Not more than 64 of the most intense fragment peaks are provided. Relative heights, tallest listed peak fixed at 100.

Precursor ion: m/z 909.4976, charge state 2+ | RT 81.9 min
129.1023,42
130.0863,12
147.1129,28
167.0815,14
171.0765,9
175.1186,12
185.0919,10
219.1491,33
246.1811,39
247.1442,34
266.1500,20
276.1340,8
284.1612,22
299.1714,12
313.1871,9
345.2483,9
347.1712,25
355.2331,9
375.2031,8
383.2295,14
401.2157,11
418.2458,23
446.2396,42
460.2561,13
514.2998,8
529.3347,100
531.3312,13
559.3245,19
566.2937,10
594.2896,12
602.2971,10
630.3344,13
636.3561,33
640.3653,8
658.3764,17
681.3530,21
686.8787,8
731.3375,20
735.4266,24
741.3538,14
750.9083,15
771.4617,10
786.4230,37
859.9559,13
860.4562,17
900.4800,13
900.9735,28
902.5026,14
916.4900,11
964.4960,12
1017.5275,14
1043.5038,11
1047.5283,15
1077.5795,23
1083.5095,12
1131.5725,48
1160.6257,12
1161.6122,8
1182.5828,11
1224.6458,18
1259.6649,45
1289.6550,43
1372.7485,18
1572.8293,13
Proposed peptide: VFAGAIKNDMLEPSVVK (prob. 99%)
Formula: C82H136N20O24S | Precursor mass error: +2.7 ppm | Bonds covered: 15 of 16 | From protein: FAS1 domain-containing protein (NEMVEDRAFT_v1g170371, A7SGF7) | Location: 47-63 | Species: Nematostella vectensis | Precursor neutral mass: 1816.981 Da | Residues the ladder does not order: P13-S14
What each peak is:
129.1023,42 <y1-H2O+>
130.0863,12 <y1-NH3+>
147.1129,28 <y1+>
167.0815,14 <int(PS-H2O)>
171.0765,9 <none>
175.1186,12 <none>
185.0919,10 <int(PS)>
219.1491,33 <a2+>
246.1811,39 <y2+>
247.1442,34 <b2+>
266.1500,20 <int(PSV-H2O)>
276.1340,8 <int(FAG)>
284.1612,22 <int(PSV)>
299.1714,12 <none>
313.1871,9 <int(AGAI)>
345.2483,9 <y3+>
347.1712,25 <int(FAGA)>
355.2331,9 <none>
375.2031,8 <b4+>
383.2295,14 <int(PSVV)>
401.2157,11 <none>
418.2458,23 <a5+>
446.2396,42 <b5+>
460.2561,13 <none>
514.2998,8 <none>
529.3347,100 <y5+>
531.3312,13 <a6+>
559.3245,19 <b6+>
566.2937,10 <y10++>
594.2896,12 <none>
602.2971,10 <none>
630.3344,13 <y11++>
636.3561,33 <none>
640.3653,8 <y6-H2O+>
658.3764,17 <y6+>
681.3530,21 <none>
686.8787,8 <y12++>
731.3375,20 <none>
735.4266,24 <none>
741.3538,14 <none>
750.9083,15 <y14++>
771.4617,10 <y7+>
786.4230,37 <y15++>
859.9559,13 <y16++>
860.4562,17 <y16++ iso1>
900.4800,13 <none>
900.9735,28 <precursor-NH3++>
902.5026,14 <y8+>
916.4900,11 <b9+>
964.4960,12 <none>
1017.5275,14 <y9+>
1043.5038,11 <none>
1047.5283,15 <b10+>
1077.5795,23 <none>
1083.5095,12 <none>
1131.5725,48 <y10+>
1160.6257,12 <none>
1161.6122,8 <none>
1182.5828,11 <none>
1224.6458,18 <none>
1259.6649,45 <y11+>
1289.6550,43 <b12+>
1372.7485,18 <y12+>
1572.8293,13 <none>

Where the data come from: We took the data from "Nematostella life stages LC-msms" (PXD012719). The sample was sourced from Nematostella vectensis. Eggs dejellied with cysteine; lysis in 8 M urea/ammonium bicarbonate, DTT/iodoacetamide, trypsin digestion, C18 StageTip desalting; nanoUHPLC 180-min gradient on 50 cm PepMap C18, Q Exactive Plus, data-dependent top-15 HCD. The digestion used trypsin. The spectra were recorded with HCD fragmentation.